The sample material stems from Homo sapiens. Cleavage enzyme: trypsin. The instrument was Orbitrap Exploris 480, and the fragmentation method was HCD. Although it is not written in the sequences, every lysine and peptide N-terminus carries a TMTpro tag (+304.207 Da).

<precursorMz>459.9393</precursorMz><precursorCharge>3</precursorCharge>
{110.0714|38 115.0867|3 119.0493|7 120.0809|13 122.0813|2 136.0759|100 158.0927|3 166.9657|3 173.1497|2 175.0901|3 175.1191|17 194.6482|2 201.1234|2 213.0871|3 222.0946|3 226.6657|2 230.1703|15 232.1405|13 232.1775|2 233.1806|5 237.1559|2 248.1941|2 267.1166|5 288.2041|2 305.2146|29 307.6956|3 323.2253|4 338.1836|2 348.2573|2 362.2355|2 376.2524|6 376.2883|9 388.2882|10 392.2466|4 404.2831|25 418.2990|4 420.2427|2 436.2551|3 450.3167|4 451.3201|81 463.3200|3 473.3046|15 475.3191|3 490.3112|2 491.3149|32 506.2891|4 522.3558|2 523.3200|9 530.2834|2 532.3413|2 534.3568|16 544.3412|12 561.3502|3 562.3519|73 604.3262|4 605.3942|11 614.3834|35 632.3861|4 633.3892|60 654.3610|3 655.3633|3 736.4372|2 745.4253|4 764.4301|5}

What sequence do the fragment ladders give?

Precursor m/z 459.9393, charge 3+, neutral mass 1376.796 Da.

y ions read from the C-terminal end; the starting point is water plus a proton (19.018):
y1 451.3201: +432.3023 = K(+304.21)
y2 614.3834: +163.0633 = Y
y3 745.4253: +131.0419 = M
Beyond the last y ion, up to the whole peptide (MH+): 632.38 = an unassigned stretch

From the N-terminus, the b series, with one proton (1.007) as its origin:
b1 404.2831: +403.2758 = V with the terminal +304.21
b2 491.3149: +87.0318 = S
b3 562.3519: +71.0370 = A
b4 633.3892: +71.0373 = A
b5 764.4301: +131.0409 = M
From the last b ion up to MH+ less water: 595.36 = perhaps K(+304.21) + Y (order unknown)

Calculated mass 1376.798 Da; matched peptide VSAAMYK.

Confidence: very high
Annotation: y1 = 451.3201 | y2 = 614.3834 | y2 2+ = 307.6956 | y3 = 745.4253 | b1 = 404.2831 | b2 = 491.3149 | b3 = 562.3519 | b4 = 633.3892 | b5 = 764.4301 | b2-H2O = 473.3046 | b3-H2O = 544.3412 | a1 = 376.2883 | a2 = 463.3200 | a3 = 534.3568 | a4 = 605.3942 | a5 = 736.4372 | imm. Y = 136.0759 | cleaved tag = 305.2146